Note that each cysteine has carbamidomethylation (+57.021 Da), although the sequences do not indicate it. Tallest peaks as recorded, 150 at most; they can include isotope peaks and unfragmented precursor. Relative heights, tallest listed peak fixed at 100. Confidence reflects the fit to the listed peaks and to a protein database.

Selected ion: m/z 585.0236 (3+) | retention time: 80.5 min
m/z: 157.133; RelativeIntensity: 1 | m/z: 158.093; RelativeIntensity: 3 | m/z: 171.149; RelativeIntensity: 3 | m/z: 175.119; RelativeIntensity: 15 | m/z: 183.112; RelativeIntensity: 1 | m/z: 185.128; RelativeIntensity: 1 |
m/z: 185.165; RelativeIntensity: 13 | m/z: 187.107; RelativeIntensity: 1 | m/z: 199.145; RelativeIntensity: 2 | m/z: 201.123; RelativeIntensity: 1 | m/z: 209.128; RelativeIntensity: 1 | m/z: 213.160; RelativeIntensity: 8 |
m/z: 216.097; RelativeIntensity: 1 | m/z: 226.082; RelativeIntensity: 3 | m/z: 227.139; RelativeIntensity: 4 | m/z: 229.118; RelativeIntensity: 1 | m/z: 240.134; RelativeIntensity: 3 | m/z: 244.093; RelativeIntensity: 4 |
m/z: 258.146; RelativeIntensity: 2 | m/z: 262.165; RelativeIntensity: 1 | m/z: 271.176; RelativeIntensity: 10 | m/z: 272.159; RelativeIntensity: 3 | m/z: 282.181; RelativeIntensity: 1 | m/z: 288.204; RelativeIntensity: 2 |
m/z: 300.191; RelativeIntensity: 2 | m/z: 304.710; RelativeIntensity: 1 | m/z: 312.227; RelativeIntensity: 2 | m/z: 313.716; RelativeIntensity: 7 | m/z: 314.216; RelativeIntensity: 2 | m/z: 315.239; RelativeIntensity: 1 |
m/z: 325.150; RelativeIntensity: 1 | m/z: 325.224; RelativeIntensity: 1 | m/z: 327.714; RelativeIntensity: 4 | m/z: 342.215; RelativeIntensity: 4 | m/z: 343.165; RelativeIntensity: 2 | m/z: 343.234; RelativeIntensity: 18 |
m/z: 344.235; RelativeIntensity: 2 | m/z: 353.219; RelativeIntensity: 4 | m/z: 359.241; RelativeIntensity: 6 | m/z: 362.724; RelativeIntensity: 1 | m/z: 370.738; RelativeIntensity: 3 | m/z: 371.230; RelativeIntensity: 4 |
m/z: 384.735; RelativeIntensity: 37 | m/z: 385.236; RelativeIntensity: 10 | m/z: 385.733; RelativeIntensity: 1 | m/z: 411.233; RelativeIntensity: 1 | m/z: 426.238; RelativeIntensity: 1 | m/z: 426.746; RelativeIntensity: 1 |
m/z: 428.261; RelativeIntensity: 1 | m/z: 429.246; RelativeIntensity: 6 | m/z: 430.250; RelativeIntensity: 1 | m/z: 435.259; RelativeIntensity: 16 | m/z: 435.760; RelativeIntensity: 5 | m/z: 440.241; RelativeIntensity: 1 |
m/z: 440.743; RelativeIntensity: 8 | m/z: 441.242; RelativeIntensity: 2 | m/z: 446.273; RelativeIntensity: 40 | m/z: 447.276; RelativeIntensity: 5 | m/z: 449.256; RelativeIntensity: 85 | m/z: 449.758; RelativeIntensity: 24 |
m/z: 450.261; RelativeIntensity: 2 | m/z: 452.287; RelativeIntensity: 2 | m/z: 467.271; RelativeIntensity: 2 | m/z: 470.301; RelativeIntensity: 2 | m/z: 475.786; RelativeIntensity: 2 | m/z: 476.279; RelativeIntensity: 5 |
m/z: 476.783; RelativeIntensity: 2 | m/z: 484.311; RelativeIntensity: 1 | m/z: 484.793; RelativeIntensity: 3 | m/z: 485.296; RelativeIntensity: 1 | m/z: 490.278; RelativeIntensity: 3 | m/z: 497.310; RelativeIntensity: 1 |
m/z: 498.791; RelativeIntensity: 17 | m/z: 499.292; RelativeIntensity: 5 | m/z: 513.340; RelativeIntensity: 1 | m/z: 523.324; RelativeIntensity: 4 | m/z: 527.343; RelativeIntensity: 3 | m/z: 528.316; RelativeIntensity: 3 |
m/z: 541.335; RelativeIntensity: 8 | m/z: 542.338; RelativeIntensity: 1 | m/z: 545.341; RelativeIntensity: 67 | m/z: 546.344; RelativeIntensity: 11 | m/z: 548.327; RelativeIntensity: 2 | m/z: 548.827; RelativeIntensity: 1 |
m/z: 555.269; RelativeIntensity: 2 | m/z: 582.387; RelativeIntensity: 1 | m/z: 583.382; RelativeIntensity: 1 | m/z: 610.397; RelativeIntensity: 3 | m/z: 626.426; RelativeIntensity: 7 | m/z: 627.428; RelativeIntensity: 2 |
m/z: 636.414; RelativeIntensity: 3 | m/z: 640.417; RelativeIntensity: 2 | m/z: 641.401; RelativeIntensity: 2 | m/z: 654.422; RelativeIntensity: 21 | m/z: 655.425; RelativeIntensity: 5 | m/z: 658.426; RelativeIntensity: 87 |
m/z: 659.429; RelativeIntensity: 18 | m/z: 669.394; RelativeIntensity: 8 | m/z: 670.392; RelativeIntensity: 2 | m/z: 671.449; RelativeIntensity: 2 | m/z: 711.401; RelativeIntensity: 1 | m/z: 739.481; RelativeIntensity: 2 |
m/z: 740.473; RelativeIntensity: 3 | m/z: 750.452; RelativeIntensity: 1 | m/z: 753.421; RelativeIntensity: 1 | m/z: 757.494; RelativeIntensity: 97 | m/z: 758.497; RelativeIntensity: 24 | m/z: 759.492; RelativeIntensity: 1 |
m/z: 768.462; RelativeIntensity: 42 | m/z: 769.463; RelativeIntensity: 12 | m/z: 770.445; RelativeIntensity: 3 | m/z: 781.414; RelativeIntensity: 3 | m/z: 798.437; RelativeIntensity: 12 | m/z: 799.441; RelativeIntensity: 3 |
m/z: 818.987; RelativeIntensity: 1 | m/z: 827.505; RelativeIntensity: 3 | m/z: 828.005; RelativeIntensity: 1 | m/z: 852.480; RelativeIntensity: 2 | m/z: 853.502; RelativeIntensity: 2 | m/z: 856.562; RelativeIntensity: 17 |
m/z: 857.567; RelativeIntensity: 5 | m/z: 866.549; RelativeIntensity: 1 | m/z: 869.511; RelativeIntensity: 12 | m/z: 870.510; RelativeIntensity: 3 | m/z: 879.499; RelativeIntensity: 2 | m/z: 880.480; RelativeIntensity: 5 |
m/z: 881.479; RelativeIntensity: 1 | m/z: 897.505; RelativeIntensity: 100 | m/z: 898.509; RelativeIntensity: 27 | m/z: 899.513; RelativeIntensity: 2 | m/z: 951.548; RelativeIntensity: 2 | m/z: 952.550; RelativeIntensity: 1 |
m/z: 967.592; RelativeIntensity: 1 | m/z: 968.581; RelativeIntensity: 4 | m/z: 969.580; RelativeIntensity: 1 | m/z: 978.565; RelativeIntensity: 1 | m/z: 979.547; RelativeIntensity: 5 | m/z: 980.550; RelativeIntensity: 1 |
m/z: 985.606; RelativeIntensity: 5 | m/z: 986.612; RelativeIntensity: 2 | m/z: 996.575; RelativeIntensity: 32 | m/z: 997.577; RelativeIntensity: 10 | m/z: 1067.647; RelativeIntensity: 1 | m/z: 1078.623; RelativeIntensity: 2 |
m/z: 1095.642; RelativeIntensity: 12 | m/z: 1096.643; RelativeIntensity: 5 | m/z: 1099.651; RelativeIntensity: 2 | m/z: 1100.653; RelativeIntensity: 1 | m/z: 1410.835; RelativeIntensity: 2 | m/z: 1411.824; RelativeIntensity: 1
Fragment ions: y_1 +R = 175.119, y_3²⁺ +LE = 209.128, y_8 = 985.606, y_9 +N = 1099.651, b_4 = 470.301, b_5 +A = 541.335, b_6 +L = 654.422, b_6²⁺ = 327.714, b_7 +N = 768.462, b_7²⁺ = 384.735, y_1-NH3 = 158.093, y_6-NH3 = 711.401, y_8-H2O = 967.592, y_8-NH3 = 968.581, y_8-NH3²⁺ = 484.793, b_4-H2O = 452.287, b_4-NH3²⁺ = 227.139, b_5-H2O = 523.324, b_5-H2O²⁺ = 262.165, b_6-H2O = 636.414, b_7-H2O = 750.452, a_2 = 187.107, a_5 = 513.340, a_6 = 626.426, a_7 = 740.473, b_7²⁺ isotope = 385.236, y_8-NH3²⁺ isotope = 485.296, b_5 isotope = 542.338, a_6 isotope = 627.428, b_6 isotope = 655.425, b_7 isotope = 769.463, y_8-NH3 isotope = 969.580, y_8 isotope = 986.612, y_9 isotope = 1100.653
Likeliest peptide: (+28.03)-DAVK(+28.03)ALNK(+28.03)TTPLLER (0.35)
Neutral mass: 1752.049 Da

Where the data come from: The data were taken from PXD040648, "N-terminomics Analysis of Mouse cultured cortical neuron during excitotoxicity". Species sampled: Mus musculus. The sample: strain: C57BL/6; material: primary cortical neurons (embryonic, 7 days in vitro); medium: neurobasal medium with B27; extract: N-terminal peptide enrichment (TAILS); fraction: fraction 2. Cleavage enzyme: trypsin. Acquisition: HCD on LTQ Orbitrap.